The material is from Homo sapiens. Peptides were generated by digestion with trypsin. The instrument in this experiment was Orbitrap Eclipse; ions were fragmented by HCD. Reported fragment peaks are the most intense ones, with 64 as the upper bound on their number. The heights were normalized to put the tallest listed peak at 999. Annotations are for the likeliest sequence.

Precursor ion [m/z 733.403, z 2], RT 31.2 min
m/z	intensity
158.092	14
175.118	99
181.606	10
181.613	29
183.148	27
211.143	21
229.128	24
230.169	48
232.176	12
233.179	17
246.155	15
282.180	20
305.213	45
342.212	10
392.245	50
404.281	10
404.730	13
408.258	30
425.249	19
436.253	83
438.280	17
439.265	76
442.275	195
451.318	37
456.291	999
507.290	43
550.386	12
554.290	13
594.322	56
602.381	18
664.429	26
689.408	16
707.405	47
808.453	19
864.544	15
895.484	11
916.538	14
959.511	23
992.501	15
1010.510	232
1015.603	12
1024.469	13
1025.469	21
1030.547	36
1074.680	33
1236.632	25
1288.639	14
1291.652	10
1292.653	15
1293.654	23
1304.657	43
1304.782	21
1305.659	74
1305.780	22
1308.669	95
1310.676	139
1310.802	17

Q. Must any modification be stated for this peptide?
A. Yes - a TMTpro tag on the N-terminus.

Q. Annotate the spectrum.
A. 175.118 y1 +R; 246.155 y2 +A; 456.291 y4 +PL; 959.511 y9; 1030.547 y10 +A; 436.253 b1 +(tmtpro)-M; 507.290 b2 +A; 594.322 b3 +S; 707.405 b4 +L; 808.453 b5 +T; 895.484 b6 +S; 1010.510 b7 +D; 158.092 y1-NH3; 229.128 y2-NH3; 342.212 y3-NH3; 438.280 y4-H2O; 439.265 y4-NH3; 554.290 y5-NH3; 992.501 b7-H2O; 408.258 a1; 183.148 internal-PL-CO; 211.143 internal-PL; 282.180 internal-PLA; 305.213 tag ion

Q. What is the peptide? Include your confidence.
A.
#1 (tmtpro)-MASLTSDPLAR (prob. 99%)

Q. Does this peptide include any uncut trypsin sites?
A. No site was missed.